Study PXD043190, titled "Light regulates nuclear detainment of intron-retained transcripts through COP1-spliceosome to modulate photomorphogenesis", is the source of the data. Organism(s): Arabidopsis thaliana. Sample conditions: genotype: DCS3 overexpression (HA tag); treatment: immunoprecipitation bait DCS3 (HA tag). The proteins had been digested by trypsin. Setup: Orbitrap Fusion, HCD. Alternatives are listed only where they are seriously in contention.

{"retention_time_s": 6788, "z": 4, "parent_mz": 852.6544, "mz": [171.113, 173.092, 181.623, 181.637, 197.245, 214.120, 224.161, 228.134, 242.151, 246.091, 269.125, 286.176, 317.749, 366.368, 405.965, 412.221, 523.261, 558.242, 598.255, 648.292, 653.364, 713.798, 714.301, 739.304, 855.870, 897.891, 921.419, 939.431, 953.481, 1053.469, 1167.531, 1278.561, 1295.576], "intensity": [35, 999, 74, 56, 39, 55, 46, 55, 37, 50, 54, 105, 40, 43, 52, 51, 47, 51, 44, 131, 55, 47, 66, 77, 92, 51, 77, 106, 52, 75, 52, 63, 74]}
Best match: MGGTTQYTVNNQMVNATLMNIADNPTNVQLPG
Certainty: probable
PTMs: none
Formula: C142H231N41O50S3
Theoretical neutral mass: 3406.5956 Da
Error: -2.1 ppm
Explained intensity: 67%
Measured neutral mass: 3406.588 Da
Peptide ends: one end was not made by the enzyme
Annotation: y2 = 173.092, int. VN = 214.120, int. NI = 228.134, int. QL = 242.151, b3 = 246.091, y3 = 286.176, int. PTNV = 412.221, b6-H2O = 558.242, int. PTNVQL = 653.364, b7 = 739.304, b9-H2O = 921.419, b9 = 939.431, b10 = 1053.469, b11 = 1167.531, b12-NH3 = 1278.561, b12 = 1295.576